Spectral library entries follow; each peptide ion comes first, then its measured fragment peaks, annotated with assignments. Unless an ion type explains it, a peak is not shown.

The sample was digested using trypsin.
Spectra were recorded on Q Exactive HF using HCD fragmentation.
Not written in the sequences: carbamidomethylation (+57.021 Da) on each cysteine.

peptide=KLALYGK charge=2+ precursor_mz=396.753
  (129.102,100) [y1-H2O]
  (130.086,18) [y1-NH3]
  (136.075,56) [imm. Y]
  (147.112,23) [y1]
  (186.123,7) [y2-H2O]
  (204.134,28) [y2]
  (296.195,5) [b3-NH3]
  (367.196,32) [y3]
  (388.238,10) [precursor-NH3^2]
  (480.282,10) [y4]
  (551.318,32) [y5]
  (664.400,29) [y6]
Reliability: very strong

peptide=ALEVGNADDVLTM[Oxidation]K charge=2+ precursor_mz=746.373
  (129.102,6) [y1-H2O]
  (130.086,5) [y1-NH3]
  (147.112,9) [y1]
  (157.133,80) [a2]
  (185.128,100) [b2]
  (294.146,23) [y2]
  (314.170,67) [b3]
  (331.196,6) [y3-CH4SO]
  (395.194,33) [y3]
  (413.239,5) [b4]
  (444.280,9) [y4-CH4SO]
  (508.280,18) [y4]
  (607.346,10) [y5]
  (722.369,10) [y6]
  (773.404,6) [y7-CH4SO]
  (837.401,12) [y7]
  (844.439,8) [y8-CH4SO]
  (908.437,12) [y8]
  (958.476,5) [y9-CH4SO]
  (1015.503,28) [y10-CH4SO]
  (1022.472,10) [y9]
  (1062.472,5) [y10-NH3]
  (1079.502,39) [y10]
  (1178.568,13) [y11]
  (1307.621,4) [y12]
Reliability: very strong